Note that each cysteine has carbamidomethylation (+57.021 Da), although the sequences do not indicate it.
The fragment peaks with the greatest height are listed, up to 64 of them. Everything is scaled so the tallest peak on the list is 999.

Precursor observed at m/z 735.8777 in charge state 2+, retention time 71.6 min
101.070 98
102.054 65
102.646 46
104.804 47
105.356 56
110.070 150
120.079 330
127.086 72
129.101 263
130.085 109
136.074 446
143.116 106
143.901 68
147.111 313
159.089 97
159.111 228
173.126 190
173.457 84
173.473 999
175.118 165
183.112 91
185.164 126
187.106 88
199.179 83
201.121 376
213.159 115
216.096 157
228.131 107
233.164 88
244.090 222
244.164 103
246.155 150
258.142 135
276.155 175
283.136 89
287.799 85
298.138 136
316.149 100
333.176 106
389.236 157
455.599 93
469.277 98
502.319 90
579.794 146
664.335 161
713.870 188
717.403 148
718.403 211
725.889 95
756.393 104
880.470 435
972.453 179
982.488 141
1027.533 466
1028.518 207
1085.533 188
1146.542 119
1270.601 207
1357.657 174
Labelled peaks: 147.111 = y1, 276.155 = y2, 389.236 = y3, 502.319 = y4, 717.403 = y6, 880.470 = y7, 1027.533 = y8, 1270.601 = y10, 1357.657 = y11, 201.121 = b2, 316.149 = b3, 129.101 = y1-H2O, 130.085 = y1-NH3, 258.142 = y2-H2O, 183.112 = b2-H2O, 298.138 = b3-H2O, 173.126 = a2, 101.070 = imm(Q), 102.054 = imm(E), 120.079 = imm(F), 136.074 = imm(Y)
Call: LSDQFYNTLIEK, probability 0.99
Precursor mass error: +0.4 ppm
Intensity explained: 45%
Order taken from the database: N7-T8

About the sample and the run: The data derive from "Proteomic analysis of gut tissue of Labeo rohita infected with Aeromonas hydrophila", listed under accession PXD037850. organism=Labeo rohita. Sample details: material: intestine tissue; treatment: vehicle (PBS injection); time: 48 hours post infection. Enzyme: trypsin. The instrument in this experiment was Orbitrap Fusion; ions were fragmented by HCD.